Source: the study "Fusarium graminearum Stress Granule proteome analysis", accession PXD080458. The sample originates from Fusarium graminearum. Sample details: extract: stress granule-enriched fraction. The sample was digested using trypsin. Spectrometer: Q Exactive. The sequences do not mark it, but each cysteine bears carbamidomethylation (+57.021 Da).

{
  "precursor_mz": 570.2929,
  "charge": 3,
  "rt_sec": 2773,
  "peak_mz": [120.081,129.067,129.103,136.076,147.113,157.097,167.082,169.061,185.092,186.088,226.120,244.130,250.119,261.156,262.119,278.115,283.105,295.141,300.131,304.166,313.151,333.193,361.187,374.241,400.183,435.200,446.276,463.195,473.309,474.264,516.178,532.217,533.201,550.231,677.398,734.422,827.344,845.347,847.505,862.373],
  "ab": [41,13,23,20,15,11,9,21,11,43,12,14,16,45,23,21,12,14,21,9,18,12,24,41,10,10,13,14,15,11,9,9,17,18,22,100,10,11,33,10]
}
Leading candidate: GQNYSPSQIGGFVLNK (near certain)
Modifications: none; Monoisotopic mass: 1707.8580 Da; Error: -0.7 ppm; Matched intensity: 90%; Bond coverage: 11 of 15; Protein's organism: Gibberella zeae
Peak identities: 120.08 [F immonium], 129.10 [y1-H2O], 136.08 [Y immonium], 147.11 [y1], 157.10 [int(SP-CO)], 167.08 [int(SP-H2O)], 169.06 [b2-NH3], 185.09 [int(SP)], 186.09 [b2], 244.13 [y2-NH3], 250.12 [int(NY-CO)], 261.16 [y2], 262.12 [int(GGF)], 278.12 [int(NY)], 283.11 [b3-NH3], 295.14 [int(PSQ-H2O)], 300.13 [b3], 304.17 [int(GFV)], 313.15 [int(PSQ)], 361.19 [int(GGFV)], 374.24 [y3], 400.18 [int(SPSQ)], 435.20 [a4], 463.20 [b4], 473.31 [y4], 532.22 [b5-H2O], 533.20 [b5-NH3], 550.23 [b5], 677.40 [y6], 734.42 [y7], 845.35 [b8-NH3], 847.51 [y8], 862.37 [b8]